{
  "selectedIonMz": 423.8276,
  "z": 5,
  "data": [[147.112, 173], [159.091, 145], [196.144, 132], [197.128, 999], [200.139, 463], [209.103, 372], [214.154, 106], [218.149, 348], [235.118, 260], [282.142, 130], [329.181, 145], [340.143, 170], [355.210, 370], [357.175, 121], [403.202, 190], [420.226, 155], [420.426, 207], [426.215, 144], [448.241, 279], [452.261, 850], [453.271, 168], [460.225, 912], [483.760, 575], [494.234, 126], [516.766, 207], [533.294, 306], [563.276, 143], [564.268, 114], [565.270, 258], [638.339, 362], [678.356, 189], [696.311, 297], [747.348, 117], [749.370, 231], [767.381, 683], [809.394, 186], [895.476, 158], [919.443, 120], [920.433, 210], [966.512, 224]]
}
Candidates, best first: {"QLMAHLENLVAKEWPHAK": 0.99}
Theoretical neutral mass: 2114.1095 Da; Precursor error: -3.7 ppm; Explained intensity: 78%; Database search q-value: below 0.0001; Order not fixed by the main ion series: Q1-L9
Marked peaks: 147.112 y1, 159.091 W immonium, 200.139 y2-18, 209.103 internal AH, 214.154 a2, 218.149 y2, 235.118 internal PH, 282.142 b5-18^2, 329.181 internal AKE, 340.143 internal MAH, 355.210 y3, 357.175 internal LEN, 403.202 b7-18^2, 420.226 precursor-18^5, 420.426 precursor-17^5, 426.215 b4-18, 448.241 y7^2, 452.261 y4, 460.225 b8-18^2, 483.760 y8^2, 494.234 internal HLEN, 516.766 b9-18^2, 533.294 y9^2, 563.276 b5-18, 638.339 y5, 749.370 y6-18, 767.381 y6, 895.476 y7, 919.443 b8-18, 920.433 b8-17, 966.512 y8

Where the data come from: The sample was obtained from Arabidopsis thaliana. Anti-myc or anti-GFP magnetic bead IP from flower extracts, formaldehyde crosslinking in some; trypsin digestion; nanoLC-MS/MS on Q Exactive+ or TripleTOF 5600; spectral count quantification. Enzyme: trypsin.